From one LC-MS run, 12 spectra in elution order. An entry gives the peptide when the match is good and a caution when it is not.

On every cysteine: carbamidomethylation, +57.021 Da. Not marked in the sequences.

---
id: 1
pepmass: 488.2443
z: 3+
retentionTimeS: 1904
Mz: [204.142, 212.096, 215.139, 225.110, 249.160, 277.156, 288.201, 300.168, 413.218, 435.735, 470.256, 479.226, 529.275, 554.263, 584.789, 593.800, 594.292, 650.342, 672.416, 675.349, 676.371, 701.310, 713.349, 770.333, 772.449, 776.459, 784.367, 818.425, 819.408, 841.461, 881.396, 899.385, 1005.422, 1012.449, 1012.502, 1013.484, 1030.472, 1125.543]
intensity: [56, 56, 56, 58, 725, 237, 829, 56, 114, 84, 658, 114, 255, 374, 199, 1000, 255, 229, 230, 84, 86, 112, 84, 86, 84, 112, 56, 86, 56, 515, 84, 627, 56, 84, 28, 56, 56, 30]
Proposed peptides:
#1 YIETDPANRDLR	0.90
Calculated mass: 1461.7212 Da; Precursor mass error: -6.9 ppm; Share of listed intensity explained: 51%; Bonds covered: 5 of 11; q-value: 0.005
Marked peaks: 288.201 [y2 +LR], 841.461 [y7], 529.275 [y9++ +TD], 593.800 [y10++ +E], 650.342 [y11++ +I], 277.156 [b2 +YI], 584.789 [y10-H2O++], 701.310 [b6-H2O], 249.160 [a2]

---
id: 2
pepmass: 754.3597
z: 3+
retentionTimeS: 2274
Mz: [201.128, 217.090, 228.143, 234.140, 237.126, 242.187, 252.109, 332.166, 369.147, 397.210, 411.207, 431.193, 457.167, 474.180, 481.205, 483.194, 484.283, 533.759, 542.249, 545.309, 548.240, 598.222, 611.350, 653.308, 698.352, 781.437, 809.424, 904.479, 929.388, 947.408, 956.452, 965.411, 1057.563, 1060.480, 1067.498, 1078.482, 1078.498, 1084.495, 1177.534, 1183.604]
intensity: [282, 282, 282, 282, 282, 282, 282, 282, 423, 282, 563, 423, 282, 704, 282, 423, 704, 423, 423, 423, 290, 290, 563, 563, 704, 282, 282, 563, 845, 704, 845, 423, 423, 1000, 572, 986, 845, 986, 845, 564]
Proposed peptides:
#1 SVSHHNDTSLVQEESITYSK	0.90
Calculated mass: 2260.0608 Da; Precursor mass error: -1.5 ppm; Share of listed intensity explained: 39%; Bonds covered: 6 of 19; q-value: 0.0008
Marked peaks: 397.210 [y3 +YSK], 611.350 [y5 +IT], 956.452 [y8 +EES], 1084.495 [y9 +Q], 1183.604 [y10 +V], 965.411 [b9], 1078.498 [b10 +L], 653.308 [b12++ +VQ], 1067.498 [y9-NH3], 533.759 [y9-H2O++], 947.408 [b9-H2O], 1060.480 [b10-H2O]

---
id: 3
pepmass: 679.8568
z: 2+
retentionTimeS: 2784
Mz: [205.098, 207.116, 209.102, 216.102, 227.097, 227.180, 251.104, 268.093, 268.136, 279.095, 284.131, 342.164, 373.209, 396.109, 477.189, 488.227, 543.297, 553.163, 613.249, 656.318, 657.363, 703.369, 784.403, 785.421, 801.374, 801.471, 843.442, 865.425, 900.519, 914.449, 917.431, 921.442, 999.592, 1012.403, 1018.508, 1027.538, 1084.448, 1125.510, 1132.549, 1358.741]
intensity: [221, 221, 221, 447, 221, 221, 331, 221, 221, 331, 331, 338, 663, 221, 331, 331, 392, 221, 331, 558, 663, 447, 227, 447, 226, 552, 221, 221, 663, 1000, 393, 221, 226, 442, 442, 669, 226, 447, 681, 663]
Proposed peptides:
#1 LINTNFPADPEK	0.90
Calculated mass: 1357.6878 Da; Precursor mass error: +8.3 ppm; Share of listed intensity explained: 20%; Bonds covered: 5 of 11; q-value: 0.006
Marked peaks: 373.209 [y3 +PEK], 488.227 [y4 +D], 656.318 [y6 +PA], 917.431 [y8 +NF], 1132.549 [y10 +NT], 703.369 [b6]

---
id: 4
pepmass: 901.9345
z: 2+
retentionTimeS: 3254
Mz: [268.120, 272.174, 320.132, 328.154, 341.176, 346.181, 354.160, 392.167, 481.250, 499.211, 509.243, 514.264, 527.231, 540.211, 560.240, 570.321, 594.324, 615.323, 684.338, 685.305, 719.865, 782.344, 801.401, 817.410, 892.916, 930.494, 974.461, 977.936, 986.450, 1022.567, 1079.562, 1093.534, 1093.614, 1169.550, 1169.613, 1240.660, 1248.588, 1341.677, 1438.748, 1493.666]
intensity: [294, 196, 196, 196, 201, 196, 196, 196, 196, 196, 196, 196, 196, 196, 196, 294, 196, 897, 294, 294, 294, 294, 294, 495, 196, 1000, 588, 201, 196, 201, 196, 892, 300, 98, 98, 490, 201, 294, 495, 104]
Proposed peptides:
#1 YGGSPTFYITTPSQGAR	0.90
Calculated mass: 1801.8635 Da; Precursor mass error: -5.0 ppm; Share of listed intensity explained: 32%; Bonds covered: 5 of 16; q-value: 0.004
Marked peaks: 615.323 [y6], 817.410 [y8 +TT], 930.494 [y9 +I], 1341.677 [y12 +TFY], 1438.748 [y13 +P], 719.865 [y13++], 986.450 [b9], 892.916 [prec-H2O++]

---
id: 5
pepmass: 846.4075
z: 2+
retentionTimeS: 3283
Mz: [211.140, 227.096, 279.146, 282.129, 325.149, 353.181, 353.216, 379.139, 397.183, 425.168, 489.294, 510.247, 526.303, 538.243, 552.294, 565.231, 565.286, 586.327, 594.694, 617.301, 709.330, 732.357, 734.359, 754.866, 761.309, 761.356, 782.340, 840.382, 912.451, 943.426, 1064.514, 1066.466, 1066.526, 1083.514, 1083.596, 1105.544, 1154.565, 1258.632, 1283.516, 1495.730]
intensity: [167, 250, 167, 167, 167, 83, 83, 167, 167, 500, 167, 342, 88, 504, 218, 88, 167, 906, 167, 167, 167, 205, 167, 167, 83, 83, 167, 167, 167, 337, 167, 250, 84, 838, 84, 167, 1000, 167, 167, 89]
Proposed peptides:
#1 (-17.03)-QSEPIAGNYYPINSR	0.90
Calculated mass: 1690.7951 Da; Precursor mass error: +3.2 ppm; Share of listed intensity explained: 47%; Bonds covered: 6 of 14; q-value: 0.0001
Marked peaks: 586.327 [y5], 912.451 [y7 +YY], 1083.514 [y9 +GN], 1154.565 [y10 +A], 425.168 [b4], 538.243 [b5 +I], 943.426 [b9], 732.357 [y6-NH3]

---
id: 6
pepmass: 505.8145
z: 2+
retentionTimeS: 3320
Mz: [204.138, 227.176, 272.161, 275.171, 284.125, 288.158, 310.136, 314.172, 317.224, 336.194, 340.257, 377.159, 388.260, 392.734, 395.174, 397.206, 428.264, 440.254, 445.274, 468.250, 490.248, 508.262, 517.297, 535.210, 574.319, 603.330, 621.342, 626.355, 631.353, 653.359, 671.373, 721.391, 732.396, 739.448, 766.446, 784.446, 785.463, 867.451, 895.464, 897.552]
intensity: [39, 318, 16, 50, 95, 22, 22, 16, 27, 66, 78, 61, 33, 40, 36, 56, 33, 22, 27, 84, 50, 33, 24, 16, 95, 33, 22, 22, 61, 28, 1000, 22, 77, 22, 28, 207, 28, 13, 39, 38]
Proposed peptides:
#1 LLLHLHHK	0.75
Marked peaks: 671.373 [y5], 336.194 [y5++], 784.446 [y6 +L], 392.734 [y6++], 897.552 [y7 +L], 227.176 [b2 +LL], 340.257 [b3 +L], 517.297 [y4-NH3]

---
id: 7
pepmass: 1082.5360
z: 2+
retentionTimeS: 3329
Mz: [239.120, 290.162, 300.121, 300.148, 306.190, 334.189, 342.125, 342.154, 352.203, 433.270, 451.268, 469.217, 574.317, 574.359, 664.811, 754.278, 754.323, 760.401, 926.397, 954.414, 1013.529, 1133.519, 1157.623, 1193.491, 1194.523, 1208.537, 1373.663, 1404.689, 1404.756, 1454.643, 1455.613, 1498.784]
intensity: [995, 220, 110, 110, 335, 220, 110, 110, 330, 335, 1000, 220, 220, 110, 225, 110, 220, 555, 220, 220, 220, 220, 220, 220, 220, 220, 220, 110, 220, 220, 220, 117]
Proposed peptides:
#1 HTIVPENTDGSGPVWAQDLK	0.90
Calculated mass: 2163.0596 Da; Precursor mass error: -1.0 ppm; Share of listed intensity explained: 39%; Bonds covered: 7 of 19; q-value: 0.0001
Marked peaks: 574.317 [y5], 760.401 [y6 +W], 1013.529 [y9 +GPV], 1373.663 [y13], 352.203 [b3 +HTI], 451.268 [b4 +V], 1208.537 [b12], 1404.689 [b14 +PV], 334.189 [b3-H2O], 1133.519 [b11-H2O]

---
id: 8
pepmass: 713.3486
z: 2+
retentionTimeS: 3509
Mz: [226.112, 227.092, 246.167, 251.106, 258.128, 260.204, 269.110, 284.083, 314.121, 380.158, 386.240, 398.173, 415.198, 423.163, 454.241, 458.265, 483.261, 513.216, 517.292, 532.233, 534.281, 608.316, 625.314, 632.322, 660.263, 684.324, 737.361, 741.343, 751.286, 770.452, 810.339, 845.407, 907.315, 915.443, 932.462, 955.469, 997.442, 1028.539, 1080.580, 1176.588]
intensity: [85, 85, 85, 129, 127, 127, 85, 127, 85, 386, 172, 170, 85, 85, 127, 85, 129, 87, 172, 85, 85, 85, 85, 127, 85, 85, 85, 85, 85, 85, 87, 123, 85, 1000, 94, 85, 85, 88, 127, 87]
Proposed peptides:
#1 YSFLPEGDEGALK	0.99
Calculated mass: 1424.6824 Da; Precursor mass error: +0.2 ppm; Share of listed intensity explained: 45%; Bonds covered: 8 of 12; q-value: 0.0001
Marked peaks: 260.204 [y2 +LK], 517.292 [y5 +EGA], 632.322 [y6 +D], 915.443 [y9 +PEG], 1028.539 [y10 +L], 251.106 [b2 +YS], 398.173 [b3 +F], 608.316 [b5 +LP], 737.361 [b6 +E], 380.158 [b3-H2O]

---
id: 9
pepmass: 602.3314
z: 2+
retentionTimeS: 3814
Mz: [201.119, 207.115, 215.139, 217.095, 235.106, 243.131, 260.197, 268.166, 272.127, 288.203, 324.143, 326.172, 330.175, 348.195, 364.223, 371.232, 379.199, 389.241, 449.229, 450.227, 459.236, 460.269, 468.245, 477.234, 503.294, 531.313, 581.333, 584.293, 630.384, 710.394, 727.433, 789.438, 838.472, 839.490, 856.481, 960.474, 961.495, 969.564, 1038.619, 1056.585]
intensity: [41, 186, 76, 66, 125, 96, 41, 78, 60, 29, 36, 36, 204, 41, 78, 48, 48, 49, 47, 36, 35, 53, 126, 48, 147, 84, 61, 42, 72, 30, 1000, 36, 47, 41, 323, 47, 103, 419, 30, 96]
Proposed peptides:
#1 FSLEPVAAELK	0.99
Calculated mass: 1202.6547 Da; Precursor mass error: -5.3 ppm; Share of listed intensity explained: 77%; Bonds covered: 9 of 10; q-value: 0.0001
Marked peaks: 260.197 [y2 +LK], 389.241 [y3 +E], 460.269 [y4 +A], 531.313 [y5 +A], 630.384 [y6 +V], 727.433 [y7 +P], 364.223 [y7++], 856.481 [y8 +E], 969.564 [y9 +L], 1056.585 [y10 +S], 235.106 [b2 +FS], 348.195 [b3 +L], 477.234 [b4 +E], 371.232 [y3-H2O], 838.472 [y8-H2O], 217.095 [b2-H2O], 330.175 [b3-H2O], 207.115 [a2], 268.166 [internal PVA], 326.172 [internal EPV], 468.245 [internal PVAAE], 581.333 [internal PVAAEL]

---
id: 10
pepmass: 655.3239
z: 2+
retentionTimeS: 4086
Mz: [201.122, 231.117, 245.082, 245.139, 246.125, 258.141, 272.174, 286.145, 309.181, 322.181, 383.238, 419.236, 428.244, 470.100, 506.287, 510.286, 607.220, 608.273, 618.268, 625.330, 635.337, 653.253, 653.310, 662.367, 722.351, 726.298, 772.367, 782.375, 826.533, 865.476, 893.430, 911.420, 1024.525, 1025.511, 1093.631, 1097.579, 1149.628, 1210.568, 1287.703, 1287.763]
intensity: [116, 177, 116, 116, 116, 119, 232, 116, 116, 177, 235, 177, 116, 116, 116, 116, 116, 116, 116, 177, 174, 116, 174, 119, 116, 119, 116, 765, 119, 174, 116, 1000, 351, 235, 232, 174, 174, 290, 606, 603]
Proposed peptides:
#1 VGELEFESLMR	0.95
Calculated mass: 1308.6384 Da; Precursor mass error: -3.9 ppm; Share of listed intensity explained: 34%; Bonds covered: 5 of 10; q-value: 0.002
Marked peaks: 419.236 [y3 +LMR], 782.375 [y6 +FES], 911.420 [y7 +E], 1024.525 [y8 +L], 1210.568 [y10 +GE], 286.145 [b3 +VGE], 893.430 [y7-H2O], 258.141 [a3]

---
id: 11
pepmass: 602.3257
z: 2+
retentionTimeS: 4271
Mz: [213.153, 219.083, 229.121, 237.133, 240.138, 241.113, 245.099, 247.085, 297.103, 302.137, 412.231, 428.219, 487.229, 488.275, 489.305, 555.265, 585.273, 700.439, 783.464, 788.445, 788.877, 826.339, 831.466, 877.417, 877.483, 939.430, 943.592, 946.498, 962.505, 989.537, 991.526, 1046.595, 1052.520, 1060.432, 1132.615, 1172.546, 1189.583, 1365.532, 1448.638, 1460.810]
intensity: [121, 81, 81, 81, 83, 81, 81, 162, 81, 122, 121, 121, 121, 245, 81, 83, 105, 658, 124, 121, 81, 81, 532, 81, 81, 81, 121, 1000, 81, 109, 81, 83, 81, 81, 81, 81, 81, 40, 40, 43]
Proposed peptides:
#1 ASVDMVLEALR	0.99
Calculated mass: 1202.6329 Da; Precursor mass error: +3.3 ppm; Share of listed intensity explained: 47%; Bonds covered: 5 of 10; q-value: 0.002
Marked peaks: 488.275 [y4], 700.439 [y6 +VL], 831.466 [y7 +M], 946.498 [y8 +D], 1132.615 [y10 +SV], 240.138 [b3-H2O], 585.273 [b6-H2O]

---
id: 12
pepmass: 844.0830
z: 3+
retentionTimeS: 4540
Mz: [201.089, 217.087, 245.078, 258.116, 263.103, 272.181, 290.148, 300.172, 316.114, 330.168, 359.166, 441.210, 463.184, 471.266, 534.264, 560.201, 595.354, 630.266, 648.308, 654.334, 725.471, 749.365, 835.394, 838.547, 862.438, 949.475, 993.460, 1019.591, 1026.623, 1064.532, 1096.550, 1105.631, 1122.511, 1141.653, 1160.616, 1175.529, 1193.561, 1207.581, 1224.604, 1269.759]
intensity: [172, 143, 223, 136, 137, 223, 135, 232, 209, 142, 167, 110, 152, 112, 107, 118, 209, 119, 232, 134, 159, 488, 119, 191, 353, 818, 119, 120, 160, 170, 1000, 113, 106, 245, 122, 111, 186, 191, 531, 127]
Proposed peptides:
#1 WLAEATYTGEALQFSLTNMIDR	0.99
Calculated mass: 2529.2210 Da; Precursor mass error: +2.4 ppm; Share of listed intensity explained: 61%; Bonds covered: 13 of 21; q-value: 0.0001
Marked peaks: 290.148 [y2 +DR], 534.264 [y4 +MI], 648.308 [y5 +N], 749.365 [y6 +T], 862.438 [y7 +L], 949.475 [y8 +S], 1096.550 [y9 +F], 1224.604 [y10 +Q], 300.172 [b2 +WL], 835.394 [b7], 993.460 [b9 +TG], 1122.511 [b10 +E], 1193.561 [b11 +A], 1207.581 [y10-NH3], 654.334 [b6-H2O], 1175.529 [b11-H2O], 272.181 [a2], 201.089 [internal AE]

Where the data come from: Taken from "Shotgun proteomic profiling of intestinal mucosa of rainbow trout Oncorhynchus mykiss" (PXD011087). The sample was sourced from Oncorhynchus mykiss. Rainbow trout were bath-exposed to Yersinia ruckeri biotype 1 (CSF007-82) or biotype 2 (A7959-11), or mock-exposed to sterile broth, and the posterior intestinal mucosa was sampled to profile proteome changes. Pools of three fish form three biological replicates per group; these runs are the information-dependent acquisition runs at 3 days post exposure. Conditions of this sample: material: posterior intestinal mucosa; treatment: Yersinia ruckeri biotype 1 (CSF007-82) bath exposure; time: 3 days post exposure; extract: FASP tryptic digest. Digested with trypsin. Note that the instrument was TripleTOF 5600.